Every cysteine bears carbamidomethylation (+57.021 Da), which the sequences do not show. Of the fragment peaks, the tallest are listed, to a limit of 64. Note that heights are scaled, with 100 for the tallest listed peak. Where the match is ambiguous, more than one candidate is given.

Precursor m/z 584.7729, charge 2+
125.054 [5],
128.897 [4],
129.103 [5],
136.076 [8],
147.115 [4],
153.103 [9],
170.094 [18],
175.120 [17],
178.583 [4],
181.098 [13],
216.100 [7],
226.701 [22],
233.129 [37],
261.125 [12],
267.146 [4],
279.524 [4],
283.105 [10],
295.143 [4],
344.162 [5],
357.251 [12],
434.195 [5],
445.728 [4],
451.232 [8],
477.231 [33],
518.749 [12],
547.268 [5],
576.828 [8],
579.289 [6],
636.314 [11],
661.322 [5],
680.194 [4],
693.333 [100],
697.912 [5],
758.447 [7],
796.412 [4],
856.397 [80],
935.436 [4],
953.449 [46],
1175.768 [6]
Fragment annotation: 136.076 [imm. Y], 175.120 [y1], 216.100 [b3], 233.129 [internal PY-CO], 261.125 [internal PY], 295.143 [b4-H2O], 451.232 [y3], 477.231 [y8++], 518.749 [y9-H2O++], 547.268 [y10-H2O++], 579.289 [y4], 636.314 [y5], 693.333 [y6], 856.397 [y7], 935.436 [y8-H2O], 953.449 [y8]
Sequence: GGTPYGGQFER (99%)
Mods: none; Formula: C51H73N15O17; Calculated mass: 1167.5309 Da; Matched intensity: 70%; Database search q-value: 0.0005; Organism: Homo sapiens; Peptide ends: one end was not made by the enzyme; Order taken from the database: G1-T3, F9-E10

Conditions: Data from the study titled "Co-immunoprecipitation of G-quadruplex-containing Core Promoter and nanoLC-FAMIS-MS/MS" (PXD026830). The material is from Homo sapiens. Sample details: strain: HEK293T; material: nuclear extract; extract: pull-down with biotinylated G4-containing core promoter DNA; treatment: vehicle (DMSO). Digestion of the proteins employed trypsin. MS instrument: Orbitrap Exploris 480 | fragmentation: HCD.